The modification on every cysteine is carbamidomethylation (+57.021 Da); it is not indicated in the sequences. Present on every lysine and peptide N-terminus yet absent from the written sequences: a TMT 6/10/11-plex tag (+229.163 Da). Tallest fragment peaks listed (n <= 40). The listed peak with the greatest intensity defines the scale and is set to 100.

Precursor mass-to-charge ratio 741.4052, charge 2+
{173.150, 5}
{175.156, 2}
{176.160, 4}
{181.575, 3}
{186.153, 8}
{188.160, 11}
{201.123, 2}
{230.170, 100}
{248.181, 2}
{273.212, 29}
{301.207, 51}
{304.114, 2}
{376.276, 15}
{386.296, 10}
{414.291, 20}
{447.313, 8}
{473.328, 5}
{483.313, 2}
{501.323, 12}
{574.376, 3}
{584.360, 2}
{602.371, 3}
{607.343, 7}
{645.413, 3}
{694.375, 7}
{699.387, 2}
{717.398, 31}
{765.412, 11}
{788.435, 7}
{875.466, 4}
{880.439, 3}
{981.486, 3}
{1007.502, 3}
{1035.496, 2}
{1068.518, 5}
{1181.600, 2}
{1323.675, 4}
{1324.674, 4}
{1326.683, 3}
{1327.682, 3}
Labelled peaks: 376.276 y1 +K, 447.313 y2 +A, 607.343 y3 +C, 694.375 y4 +S, 765.412 y5 +A, 880.439 y6 +D, 981.486 y7 +T, 1068.518 y8 +S, 1181.600 y9 +L, 301.207 b1 +A, 414.291 b2 +L, 501.323 b3 +S, 602.371 b4 +T, 717.398 b5 +D, 788.435 b6 +A, 875.466 b7 +S, 1035.496 b8 +C, 483.313 b3-H2O, 584.360 b4-H2O, 699.387 b5-H2O, 273.212 a1, 386.296 a2, 473.328 a3, 574.376 a4, 1007.502 a8, 201.123 LS internal, 304.114 STD internal, 230.170 tag ion
Rank 1: ALSTDASCAK, near certain
Modified residues: only the fixed ones; Monoisotopic mass: 1480.7961 Da; Error: -0.2 ppm; Share of listed intensity explained: 87%; Cleavages seen: 9 of 9; Source protein: Ephrin type-A receptor 4 (Epha4, Q03137); Position in protein: 283-292; Neutral mass: 1480.796 Da

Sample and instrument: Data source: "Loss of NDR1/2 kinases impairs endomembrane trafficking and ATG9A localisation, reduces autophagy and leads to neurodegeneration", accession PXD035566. Derived from Mus musculus. The sample: strain: C57BL/6J background; material: hippocampus; time: postnatal day 20; extract: total proteome (phospho-enrichment flow-through), high-pH reversed-phase fraction; tmt mix: 5 control and 5 Ndr1/2 double knockout hippocampi; fraction: high-pH fraction 4. Protein digestion was performed with trypsin. The instrument in this experiment was Orbitrap Eclipse; ions were fragmented by HCD.